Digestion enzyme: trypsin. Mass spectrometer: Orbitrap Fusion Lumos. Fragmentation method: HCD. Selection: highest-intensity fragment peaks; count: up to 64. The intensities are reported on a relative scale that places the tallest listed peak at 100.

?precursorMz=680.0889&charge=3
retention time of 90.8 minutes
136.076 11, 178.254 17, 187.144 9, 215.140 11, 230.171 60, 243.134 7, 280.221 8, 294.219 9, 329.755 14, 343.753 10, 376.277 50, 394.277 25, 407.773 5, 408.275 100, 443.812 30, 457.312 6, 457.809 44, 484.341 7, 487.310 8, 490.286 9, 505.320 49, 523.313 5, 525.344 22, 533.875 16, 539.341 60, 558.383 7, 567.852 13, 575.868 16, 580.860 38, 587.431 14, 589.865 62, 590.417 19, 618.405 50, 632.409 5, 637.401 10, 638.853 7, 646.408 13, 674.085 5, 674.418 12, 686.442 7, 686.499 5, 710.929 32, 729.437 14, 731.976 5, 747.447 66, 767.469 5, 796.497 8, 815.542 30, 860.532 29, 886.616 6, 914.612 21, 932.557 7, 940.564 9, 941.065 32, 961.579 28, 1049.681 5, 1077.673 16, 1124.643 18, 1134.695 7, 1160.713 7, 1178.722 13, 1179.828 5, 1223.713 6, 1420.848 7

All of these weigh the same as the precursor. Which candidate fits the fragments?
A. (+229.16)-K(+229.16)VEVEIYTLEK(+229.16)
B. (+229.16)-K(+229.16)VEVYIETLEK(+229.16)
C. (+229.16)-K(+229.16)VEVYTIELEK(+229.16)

Candidate C.

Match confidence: 99%
Peak labels: 136.076: immonium Y | 187.144: internal TI-CO | 215.140: internal TI | 230.171: intact tag | 243.134: internal IE | 294.219: b1 2+ | 343.753: b2 2+ | 376.277: y1 | 408.275: b3 2+ | 457.809: b4 2+ | 487.310: y2-H2O | 505.320: y2 | 539.341: b5 2+ | 580.860: b6-H2O 2+ | 587.431: b1 | 589.865: b6 2+ | 618.405: y3 | 637.401: b7-H2O 2+ | 646.408: b7 2+ | 674.085: p-H2O 3+ | 674.418: p-NH3 3+ | 686.499: b2 | 710.929: b8 2+ | 729.437: y4-H2O | 747.447: y4 | 767.469: b9 2+ | 815.542: b3 | 860.532: y5 | 886.616: a4 | 914.612: b4 | 961.579: y6 | 1049.681: a5 | 1077.673: b5 | 1124.643: y7 | 1160.713: b6-H2O | 1178.722: b6 | 1223.713: y8 | 1420.848: b8